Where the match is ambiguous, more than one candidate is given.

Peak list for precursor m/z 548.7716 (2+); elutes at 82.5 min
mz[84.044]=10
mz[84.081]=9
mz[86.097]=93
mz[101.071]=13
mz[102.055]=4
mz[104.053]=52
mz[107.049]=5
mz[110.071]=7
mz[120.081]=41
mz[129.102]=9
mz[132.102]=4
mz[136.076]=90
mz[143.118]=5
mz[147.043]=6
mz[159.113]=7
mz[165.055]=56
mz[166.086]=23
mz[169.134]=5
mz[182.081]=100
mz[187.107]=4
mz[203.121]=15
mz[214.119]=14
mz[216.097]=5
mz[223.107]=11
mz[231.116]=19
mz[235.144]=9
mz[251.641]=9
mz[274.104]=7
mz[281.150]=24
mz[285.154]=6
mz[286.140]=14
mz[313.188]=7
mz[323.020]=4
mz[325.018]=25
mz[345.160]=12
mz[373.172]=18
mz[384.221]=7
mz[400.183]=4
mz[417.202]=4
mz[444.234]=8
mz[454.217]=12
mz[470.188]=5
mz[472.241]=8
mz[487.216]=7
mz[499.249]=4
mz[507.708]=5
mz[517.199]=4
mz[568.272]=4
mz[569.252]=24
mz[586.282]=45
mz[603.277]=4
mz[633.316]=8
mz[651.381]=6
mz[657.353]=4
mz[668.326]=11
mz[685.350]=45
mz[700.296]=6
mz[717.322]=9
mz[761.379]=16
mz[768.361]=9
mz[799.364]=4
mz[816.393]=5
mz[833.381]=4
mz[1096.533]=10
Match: VSDAVNVMVY [confident, 98%]
Modifications: none
Mass error: +1.5 ppm
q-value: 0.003
Protein match: Lysine-specific demethylase 3B (KDM3B, Q7LBC6)
Order not shown by the fragments: V1-S2, D3-A4
Fragment annotation:
y1 182.08
y2 281.15
b2 187.11
b4 373.17
b5 472.24
b6 586.28
b7 685.35
b8 816.39
b6-H2O 568.27
b6-NH3 569.25
b7-NH3 668.33
b8-NH3 799.36
a2 159.11
a7 657.35
p 1096.53
int. VM-CO 203.12
int. VN 214.12
int. VM 231.12
int. SDA 274.10
int. AVN 285.15
int. DAV 286.14
int. VNV 313.19
int. NVM 345.16
int. AVNV 384.22
int. DAVN 400.18
M immonium 104.05
Y immonium 136.08

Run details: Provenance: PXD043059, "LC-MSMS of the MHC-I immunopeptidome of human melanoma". The sample was sourced from Homo sapiens. Recorded for this sample: extract: MHC class I immunoprecipitated peptides. The spectra come from peptides that were not subjected to protease digestion. Recorded on orbitrap.